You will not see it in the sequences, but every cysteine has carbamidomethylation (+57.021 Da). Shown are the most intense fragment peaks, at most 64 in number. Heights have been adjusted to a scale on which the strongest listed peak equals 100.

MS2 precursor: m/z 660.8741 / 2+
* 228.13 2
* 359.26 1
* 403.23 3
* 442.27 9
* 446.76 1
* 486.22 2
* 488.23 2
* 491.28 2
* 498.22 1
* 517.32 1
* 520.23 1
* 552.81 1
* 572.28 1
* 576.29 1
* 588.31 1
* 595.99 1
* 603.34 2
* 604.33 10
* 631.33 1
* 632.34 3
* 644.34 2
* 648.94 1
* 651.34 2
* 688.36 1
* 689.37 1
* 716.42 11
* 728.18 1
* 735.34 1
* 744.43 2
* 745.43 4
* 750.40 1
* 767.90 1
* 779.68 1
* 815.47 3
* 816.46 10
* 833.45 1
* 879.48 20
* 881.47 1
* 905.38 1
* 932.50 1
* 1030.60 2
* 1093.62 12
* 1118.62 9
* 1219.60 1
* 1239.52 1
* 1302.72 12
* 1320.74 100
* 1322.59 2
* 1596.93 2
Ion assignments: b2 at 228.13, y3 at 359.26, b3 at 442.27, b4-NH3 at 588.31, y5 at 603.34, y9++ at 604.33, y6 at 716.42, b6 at 833.45, y7 at 879.48, y8 at 1093.62, p at 1320.74
ID: INK[hydroxyisobutyryl]YLDEIVK
Confidence: 0.90
Formula: C61H101N13O19
Monoisotopic mass: 1319.7337 Da
Precursor mass error: -0.0 ppm
Matched intensity: 66%
Backbone bonds with an ion: 7 of 9
Protein match: Nucleoprotein TPR (Tpr, F6ZDS4)
Location: 493-502
Observed mass: 1319.734 Da

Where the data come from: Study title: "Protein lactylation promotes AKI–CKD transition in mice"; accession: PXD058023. The biological source of the sample is Mus musculus. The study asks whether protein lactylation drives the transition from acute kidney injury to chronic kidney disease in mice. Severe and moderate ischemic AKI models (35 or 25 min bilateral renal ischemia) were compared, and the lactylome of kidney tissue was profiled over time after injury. Sample conditions: material: kidney. Proteins were proteolysed with trypsin. Instrument | timsTOF Pro. Fragment m/z values are singly charged equivalents where a charge could be assigned, and as recorded otherwise.